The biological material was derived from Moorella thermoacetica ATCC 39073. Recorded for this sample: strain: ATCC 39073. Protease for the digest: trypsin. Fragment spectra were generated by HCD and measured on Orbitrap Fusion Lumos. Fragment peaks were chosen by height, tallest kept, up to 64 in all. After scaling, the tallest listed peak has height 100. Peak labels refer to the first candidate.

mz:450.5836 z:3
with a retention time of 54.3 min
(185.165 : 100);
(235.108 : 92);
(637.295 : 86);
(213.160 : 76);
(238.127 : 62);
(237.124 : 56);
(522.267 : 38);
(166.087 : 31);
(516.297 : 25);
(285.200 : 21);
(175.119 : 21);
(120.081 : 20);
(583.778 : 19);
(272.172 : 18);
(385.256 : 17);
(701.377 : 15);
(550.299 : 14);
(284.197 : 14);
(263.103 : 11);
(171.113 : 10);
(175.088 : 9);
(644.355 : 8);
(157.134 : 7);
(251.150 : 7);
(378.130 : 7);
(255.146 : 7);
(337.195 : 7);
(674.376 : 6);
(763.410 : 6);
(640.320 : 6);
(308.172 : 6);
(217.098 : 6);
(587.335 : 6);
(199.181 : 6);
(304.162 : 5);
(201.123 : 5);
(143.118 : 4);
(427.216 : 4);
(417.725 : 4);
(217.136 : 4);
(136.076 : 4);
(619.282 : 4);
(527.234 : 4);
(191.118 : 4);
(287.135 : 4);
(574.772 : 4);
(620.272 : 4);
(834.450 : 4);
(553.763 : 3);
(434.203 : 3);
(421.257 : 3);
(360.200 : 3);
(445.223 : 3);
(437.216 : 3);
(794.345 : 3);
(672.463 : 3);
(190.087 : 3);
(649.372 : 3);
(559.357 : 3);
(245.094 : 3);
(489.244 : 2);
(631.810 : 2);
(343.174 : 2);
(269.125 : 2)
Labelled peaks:
ion	m/z
y1	175.119
y2	272.172
y3	385.256
y4	516.297
y5	587.335
y6	644.355
y7	701.377
b2	251.150
b3	308.172
b4	421.257
b5	550.299
b6	649.372
b8	763.410
b9	834.450
b9++	417.725
y2-NH3	255.146
Proposed peptide: LHGLEVGGAMIPR (very high, 99%)
Modifications: none
Formula: C59H100N18O16S
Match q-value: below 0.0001
Neutral mass: 1348.729 Da